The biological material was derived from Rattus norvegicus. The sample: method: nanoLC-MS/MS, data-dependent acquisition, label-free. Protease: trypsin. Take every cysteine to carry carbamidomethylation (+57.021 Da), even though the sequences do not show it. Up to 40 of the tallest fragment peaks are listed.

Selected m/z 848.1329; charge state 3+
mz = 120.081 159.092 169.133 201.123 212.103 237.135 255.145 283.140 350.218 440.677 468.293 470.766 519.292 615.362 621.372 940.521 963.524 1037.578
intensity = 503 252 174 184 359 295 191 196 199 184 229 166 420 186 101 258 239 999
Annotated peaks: {"y4": 468.293, "y5": 615.362, "y8": 940.521, "y8++": 470.766, "y9": 1037.578, "y9++": 519.292, "b2": 237.135, "b3": 350.218, "b6": 621.372, "b9": 963.524, "y2-NH3": 255.145, "internal NP": 212.103, "internal PNA": 283.140, "Imm-F": 120.081}
Best hit: VHLTGIDINPNALFPPVEFPVPR
Estimated confidence: 0.90
PTMs: none | Chemical formula: C120H184N30O31 | Calculated monoisotopic mass: 2541.3744 Da | Mass error: +1.0 ppm | Explained intensity: 85% | Bonds covered: 8 of 22 | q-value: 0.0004 | Neutral mass: 2541.377 Da | Order not shown by the fragments: V1-H2, T4-I6, D7-N9, P10-F14, P16-E18, P20-R23